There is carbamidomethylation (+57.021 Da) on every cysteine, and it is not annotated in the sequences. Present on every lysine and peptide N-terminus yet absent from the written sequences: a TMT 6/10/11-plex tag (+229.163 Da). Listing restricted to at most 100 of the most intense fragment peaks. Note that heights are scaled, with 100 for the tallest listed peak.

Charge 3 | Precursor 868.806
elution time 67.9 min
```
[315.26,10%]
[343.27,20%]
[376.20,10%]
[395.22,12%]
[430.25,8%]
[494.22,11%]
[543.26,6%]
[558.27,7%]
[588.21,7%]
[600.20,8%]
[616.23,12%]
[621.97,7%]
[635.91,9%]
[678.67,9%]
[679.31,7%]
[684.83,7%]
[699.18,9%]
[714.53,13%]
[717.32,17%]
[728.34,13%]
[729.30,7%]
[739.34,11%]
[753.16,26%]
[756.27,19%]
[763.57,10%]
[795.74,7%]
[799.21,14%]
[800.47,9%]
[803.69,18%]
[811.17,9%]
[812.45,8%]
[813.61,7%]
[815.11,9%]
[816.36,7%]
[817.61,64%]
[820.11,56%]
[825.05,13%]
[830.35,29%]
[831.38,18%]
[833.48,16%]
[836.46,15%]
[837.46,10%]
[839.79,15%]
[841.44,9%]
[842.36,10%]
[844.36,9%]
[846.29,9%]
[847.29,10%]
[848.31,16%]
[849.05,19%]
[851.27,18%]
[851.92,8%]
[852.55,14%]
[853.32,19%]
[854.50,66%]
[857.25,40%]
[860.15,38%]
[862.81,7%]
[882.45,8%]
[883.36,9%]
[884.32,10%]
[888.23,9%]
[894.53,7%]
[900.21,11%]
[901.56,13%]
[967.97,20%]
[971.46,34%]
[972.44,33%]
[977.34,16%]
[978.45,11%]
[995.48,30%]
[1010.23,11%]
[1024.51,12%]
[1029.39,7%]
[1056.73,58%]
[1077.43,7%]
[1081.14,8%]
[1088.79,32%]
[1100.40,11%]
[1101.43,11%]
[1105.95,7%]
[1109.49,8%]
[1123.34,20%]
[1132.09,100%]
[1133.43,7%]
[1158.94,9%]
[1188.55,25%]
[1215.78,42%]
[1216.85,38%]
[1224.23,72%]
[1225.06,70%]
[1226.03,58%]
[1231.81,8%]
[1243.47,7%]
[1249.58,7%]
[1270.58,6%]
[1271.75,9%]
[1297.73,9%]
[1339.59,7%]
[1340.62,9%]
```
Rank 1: ISGETIFVTAPHEATAGIIGVNR and a sodium ion in place of a proton (+21.982 Da), position not fixed by the fragments
ID confidence: fairly confident
Species: Homo sapiens
Ions assigned:
mz,ion
558.27,y5
728.34,y7
799.21,y8
971.46,y10
678.67,y13²⁺
714.53,y14²⁺
888.23,y17²⁺
343.27,b1
430.25,b2
616.23,b4
717.32,b5
830.35,b6
977.34,b7
817.61,b13²⁺
853.32,b14²⁺
1158.94,b21²⁺
1215.78,b22²⁺
882.45,y9-H2O
1339.59,y13-NH3
812.45,b6-H2O
894.53,b15-H2O²⁺
315.26,a1
862.81,precursor-H2O³⁺
729.30,y7 13C
831.38,b6 13C
978.45,b7 13C

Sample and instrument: The sample was taken from Homo sapiens. Recorded for this sample: material: cells (streptavidin-enriched proximity-labeled proteins); genotype: doxycycline-inducible AT1R-APEX overexpression; extract: biotin-streptavidin enrichment; method: TMT multiplexed labeling, Orbitrap. Digestion enzyme: trypsin. Fragmentation = CID. Low-resolution MS/MS; allow 0.5 m/z on fragment masses.